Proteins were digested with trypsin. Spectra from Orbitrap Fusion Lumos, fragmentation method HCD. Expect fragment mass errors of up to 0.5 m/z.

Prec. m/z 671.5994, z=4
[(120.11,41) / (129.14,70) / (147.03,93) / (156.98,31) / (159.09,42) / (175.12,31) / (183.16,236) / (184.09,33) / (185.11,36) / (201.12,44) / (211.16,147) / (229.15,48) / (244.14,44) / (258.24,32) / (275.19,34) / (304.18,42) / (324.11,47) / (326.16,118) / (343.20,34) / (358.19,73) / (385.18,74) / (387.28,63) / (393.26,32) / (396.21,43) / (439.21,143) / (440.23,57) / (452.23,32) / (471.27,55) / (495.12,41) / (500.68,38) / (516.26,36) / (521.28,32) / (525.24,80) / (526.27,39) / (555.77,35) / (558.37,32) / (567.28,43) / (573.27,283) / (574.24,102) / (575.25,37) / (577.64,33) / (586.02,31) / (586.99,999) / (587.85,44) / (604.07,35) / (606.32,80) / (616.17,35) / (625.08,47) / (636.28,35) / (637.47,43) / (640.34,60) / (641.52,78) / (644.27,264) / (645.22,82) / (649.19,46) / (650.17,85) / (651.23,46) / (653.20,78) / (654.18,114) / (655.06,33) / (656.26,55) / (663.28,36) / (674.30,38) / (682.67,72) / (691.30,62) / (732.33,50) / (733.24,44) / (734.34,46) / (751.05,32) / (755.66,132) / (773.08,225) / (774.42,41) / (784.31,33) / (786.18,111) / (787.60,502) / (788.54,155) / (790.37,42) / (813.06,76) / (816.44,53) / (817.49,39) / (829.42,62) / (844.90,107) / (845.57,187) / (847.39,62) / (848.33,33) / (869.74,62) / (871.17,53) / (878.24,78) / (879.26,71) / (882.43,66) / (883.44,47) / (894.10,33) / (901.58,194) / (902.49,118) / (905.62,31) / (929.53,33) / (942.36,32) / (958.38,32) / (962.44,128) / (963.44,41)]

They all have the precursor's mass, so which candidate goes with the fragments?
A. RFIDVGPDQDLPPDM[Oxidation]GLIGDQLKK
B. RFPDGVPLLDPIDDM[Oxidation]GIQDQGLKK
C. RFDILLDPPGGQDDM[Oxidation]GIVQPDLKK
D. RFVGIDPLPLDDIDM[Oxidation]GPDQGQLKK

B fits best.

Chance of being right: 99%
Peak annotations: imm. F = 120.11; y1 = 147.03; y2 = 275.19; b2 = 304.18; b4 = 516.26; y5 or b5 = 573.27; a6 = 644.27; b6-H2O = 654.18; b6-H2O M+1 = 655.06; y14²⁺ = 787.60; y7 = 816.44; y15²⁺ = 844.90; b8 = 882.43; b8 M+1 = 883.44; y16²⁺ = 901.58; y8 = 929.53